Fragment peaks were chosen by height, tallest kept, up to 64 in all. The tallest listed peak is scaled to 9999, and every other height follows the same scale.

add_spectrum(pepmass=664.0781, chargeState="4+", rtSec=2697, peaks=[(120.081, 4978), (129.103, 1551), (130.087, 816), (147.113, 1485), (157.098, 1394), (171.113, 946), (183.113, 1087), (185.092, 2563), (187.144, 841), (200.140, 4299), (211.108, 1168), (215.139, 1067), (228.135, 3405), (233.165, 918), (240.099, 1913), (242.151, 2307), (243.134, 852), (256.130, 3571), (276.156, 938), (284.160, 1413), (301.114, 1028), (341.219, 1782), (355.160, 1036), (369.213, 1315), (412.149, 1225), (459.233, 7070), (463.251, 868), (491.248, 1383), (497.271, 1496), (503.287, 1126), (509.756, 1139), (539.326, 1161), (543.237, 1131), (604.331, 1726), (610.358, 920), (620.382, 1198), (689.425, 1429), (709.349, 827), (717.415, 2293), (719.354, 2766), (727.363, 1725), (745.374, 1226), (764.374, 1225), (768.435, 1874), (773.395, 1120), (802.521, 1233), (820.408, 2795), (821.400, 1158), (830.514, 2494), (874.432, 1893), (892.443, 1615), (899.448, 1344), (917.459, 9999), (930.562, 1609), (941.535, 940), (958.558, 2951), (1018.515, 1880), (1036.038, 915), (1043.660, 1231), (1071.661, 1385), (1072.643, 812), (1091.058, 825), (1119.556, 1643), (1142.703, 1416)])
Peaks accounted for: 120.081 -> imm(F), 129.103 -> y1-18, 130.087 -> y1-17, 147.113 -> y1, 200.140 -> internal-QV-28, 215.139 -> internal-LE-28, 228.135 -> internal-QV, 242.151 -> b2, 243.134 -> internal-LE, 276.156 -> y2, 301.114 -> internal-QGD, 459.233 -> y8(2+), 503.287 -> y4, 509.756 -> y9(2+), 719.354 -> y6, 727.363 -> b7-18, 745.374 -> b7, 820.408 -> y7, 874.432 -> b8-18, 892.443 -> b8, 899.448 -> y8-18, 917.459 -> y8, 1018.515 -> y9, 1119.556 -> y10
Matches:
1. LQSLDTSFLEQGDVTTPTSEQVEK as its M+1 isotope - 0.90
Mods: none
Molecular formula: C113H182N28O45
Share of listed intensity explained: 51%
Bonds covered: 11 of 23
Protein's organism: Homo sapiens

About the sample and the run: The sample was prepared from Homo sapiens. The proteins had been digested by trypsin. The technique used to fragment the peptides was HCD.